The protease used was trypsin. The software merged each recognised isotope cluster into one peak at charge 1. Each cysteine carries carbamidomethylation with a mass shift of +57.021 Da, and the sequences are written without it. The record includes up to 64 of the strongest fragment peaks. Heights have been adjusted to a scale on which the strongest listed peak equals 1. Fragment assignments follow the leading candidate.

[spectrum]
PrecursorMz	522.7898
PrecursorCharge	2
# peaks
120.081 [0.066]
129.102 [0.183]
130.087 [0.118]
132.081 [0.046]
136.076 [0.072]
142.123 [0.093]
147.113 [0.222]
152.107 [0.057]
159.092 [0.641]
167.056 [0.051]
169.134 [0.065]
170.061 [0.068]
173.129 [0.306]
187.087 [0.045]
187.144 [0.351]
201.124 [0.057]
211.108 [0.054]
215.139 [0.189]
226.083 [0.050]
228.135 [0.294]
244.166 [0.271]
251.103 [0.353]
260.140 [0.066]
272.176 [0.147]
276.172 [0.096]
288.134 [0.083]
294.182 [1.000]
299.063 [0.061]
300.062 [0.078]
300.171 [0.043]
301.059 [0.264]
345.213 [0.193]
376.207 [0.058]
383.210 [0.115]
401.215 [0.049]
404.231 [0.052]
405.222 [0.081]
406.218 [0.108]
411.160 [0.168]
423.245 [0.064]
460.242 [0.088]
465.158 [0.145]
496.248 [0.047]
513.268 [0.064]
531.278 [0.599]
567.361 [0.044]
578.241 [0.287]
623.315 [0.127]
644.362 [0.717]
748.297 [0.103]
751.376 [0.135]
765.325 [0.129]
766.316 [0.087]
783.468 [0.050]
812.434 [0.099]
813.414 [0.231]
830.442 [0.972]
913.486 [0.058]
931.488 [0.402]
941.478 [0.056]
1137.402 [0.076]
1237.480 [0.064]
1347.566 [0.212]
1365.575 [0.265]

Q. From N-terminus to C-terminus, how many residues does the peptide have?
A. 9 residues in total.

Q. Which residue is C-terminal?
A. That is lysine (K).

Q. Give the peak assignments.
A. 147.113 = y1 +K; 244.166 = y2 +P; 345.213 = y3 +T; 460.242 = y4 +D; 531.278 = y5 +A; 644.362 = y6 +L; 830.442 = y7 +W; 931.488 = y8 +T; 215.139 = b2 +LT; 401.215 = b3 +W; 129.102 = y1-H2O; 130.087 = y1-NH3; 513.268 = y5-H2O; 812.434 = y7-H2O; 813.414 = y7-NH3; 913.486 = y8-H2O; 383.210 = b3-H2O; 187.144 = a2; 260.140 = int(TW-CO); 272.176 = int(WL-CO); 288.134 = int(TW); 300.171 = int(WL); 159.092 = imm(W)

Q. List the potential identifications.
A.
1) LTWLADTPK, probability 99%

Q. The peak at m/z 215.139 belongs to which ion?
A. m/z 215.139 = b2; the first 2 residues (LT), charge 1+.

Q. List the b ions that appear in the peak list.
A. b2 and b3.

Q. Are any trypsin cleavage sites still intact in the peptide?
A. It has none.

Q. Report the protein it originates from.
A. Bifunctional glutamate/proline--tRNA ligase (LOC118275379, A0A9R0DQN4, Spodoptera frugiperda), residues 611 to 619 (not unique: other genes encoding it, 2).